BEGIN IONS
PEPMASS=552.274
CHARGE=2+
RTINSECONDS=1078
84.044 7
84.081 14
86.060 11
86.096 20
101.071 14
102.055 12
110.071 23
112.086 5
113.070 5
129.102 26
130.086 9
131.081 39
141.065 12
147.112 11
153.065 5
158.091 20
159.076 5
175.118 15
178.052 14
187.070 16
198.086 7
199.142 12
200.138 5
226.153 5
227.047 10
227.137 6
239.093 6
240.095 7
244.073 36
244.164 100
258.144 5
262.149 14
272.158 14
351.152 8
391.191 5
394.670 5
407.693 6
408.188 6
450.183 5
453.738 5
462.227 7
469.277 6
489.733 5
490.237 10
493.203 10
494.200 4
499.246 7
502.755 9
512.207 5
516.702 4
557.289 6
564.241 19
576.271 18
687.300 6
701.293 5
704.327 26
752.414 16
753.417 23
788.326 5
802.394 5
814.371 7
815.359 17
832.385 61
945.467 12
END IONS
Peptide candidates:
#1 [+57.0215]-TLQQNAESR (70%)
Measured neutral mass: 1102.533 Da
Peak identities: a2 at 244.164; y7 at 832.385; a1 at 131.081; y6 at 704.327; y1-NH3 at 158.091; imm(L/I) at 86.096; y5 at 576.271; y7-NH3 at 815.359; y1 at 175.118; b2 at 272.158; y2 at 262.149; imm(Q) at 101.071; imm(E) at 102.055; y8 at 945.467; imm(E-H2O) at 84.044; y7-H2O at 814.371; y4 at 462.227; y7-H2O^2 at 407.693; y6-NH3 at 687.300; b1 at 159.076; y3 at 391.191; imm(R-NH3) at 112.086

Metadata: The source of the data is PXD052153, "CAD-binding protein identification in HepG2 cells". The sample is from Homo sapiens. Anti-FLAG M2 agarose pull-down of FLAG-CAD from HepG2 cells, washed in ammonium bicarbonate, on-bead DTT/IAA reduction-alkylation and trypsin digestion, C18 cleanup; LC-MS/MS on Q Exactive. Sample conditions: strain: HepG2; material: cell lysate; genotype: stable expression of FLAG-tagged CAD; treatment: pull-down with bait FLAG-CAD; extract: anti-FLAG M2 affinity purification, on-bead tryptic digest. The protease used was trypsin. How were the spectra acquired? On Q Exactive, using HCD.